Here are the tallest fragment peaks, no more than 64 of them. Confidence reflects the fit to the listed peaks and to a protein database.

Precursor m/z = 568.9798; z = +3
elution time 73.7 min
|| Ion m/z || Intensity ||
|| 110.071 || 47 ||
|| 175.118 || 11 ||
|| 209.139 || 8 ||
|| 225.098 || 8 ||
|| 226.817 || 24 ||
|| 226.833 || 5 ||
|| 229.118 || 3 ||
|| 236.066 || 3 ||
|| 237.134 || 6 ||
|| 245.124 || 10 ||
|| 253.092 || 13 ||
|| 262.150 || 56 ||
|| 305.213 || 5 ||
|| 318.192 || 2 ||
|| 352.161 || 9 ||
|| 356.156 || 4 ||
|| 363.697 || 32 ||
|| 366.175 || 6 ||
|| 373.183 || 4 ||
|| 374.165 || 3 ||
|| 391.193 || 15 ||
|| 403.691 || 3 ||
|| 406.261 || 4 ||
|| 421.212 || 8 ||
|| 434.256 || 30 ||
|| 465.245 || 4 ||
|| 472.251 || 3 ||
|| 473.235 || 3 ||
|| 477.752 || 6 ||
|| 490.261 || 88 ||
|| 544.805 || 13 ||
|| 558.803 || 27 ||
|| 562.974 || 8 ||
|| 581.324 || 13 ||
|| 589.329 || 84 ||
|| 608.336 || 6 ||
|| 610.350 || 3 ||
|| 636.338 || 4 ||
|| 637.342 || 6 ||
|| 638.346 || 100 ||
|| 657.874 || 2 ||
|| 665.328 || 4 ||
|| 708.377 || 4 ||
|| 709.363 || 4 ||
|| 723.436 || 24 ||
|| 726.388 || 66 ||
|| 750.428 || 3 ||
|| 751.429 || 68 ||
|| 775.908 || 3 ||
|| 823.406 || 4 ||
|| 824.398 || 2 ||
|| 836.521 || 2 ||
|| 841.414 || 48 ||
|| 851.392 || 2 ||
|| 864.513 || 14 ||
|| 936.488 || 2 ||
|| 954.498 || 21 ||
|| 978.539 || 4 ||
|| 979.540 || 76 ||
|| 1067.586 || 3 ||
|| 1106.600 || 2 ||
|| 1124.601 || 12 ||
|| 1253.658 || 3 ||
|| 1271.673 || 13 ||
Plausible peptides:
1. [+304.2071]-EFGLLDHVVESR, probability 0.50
2. [+304.2071]-EFGLIDHVVESR, probability 0.50
The sequence fits with Ile and with Leu.
Measured neutral mass: 1703.918 Da
Labelled peaks for the leading candidate: immonium H = 110.071, y1 = 175.118, int(HV-CO) = 209.139, int(DH-CO) = 225.098, int(LD) = 229.118, int(HV) = 237.134, y2-NH3 = 245.124, int(DH) = 253.092, y2 = 262.150, whole tag = 305.213, int(DHV) = 352.161, y6²⁺ = 363.697, int(LDH) = 366.175, y3-H2O = 373.183, y3-NH3 = 374.165, y3 = 391.193, a1 = 406.261, y7²⁺ = 421.212, b1 = 434.256, int(LDHV) = 465.245, y4-H2O = 472.251, y4-NH3 = 473.235, y8²⁺ = 477.752, y4 = 490.261, b7²⁺ = 558.803, p-H2O³⁺ = 562.974, b2 = 581.324, y5 = 589.329, b8²⁺ = 608.336, a3 = 610.350, y11²⁺ = 636.338, b3 = 638.346, b9²⁺ = 657.874, y6-H2O = 708.377, y6-NH3 = 709.363, a4 = 723.436, y6 = 726.388, b4 = 751.429, y7-H2O = 823.406, a5 = 836.521, y7 = 841.414, b5 = 864.513, y8-H2O = 936.488, y8 = 954.498, b6 = 979.540, y9 = 1067.586, y10-H2O = 1106.600, y10 = 1124.601, y11-H2O = 1253.658, y11 = 1271.673

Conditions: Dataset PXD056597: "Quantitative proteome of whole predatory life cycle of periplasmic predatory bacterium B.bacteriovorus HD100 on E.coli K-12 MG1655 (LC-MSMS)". The sample was prepared from Bdellovibrio bacteriovorus HD100. Sample details: strain: HD100 and K-12 MG1655; material: cell pellet; genotype: wild type; medium: Ca/HEPES buffer. Digestion of the proteins employed trypsin. The instrument used was Orbitrap Fusion Lumos.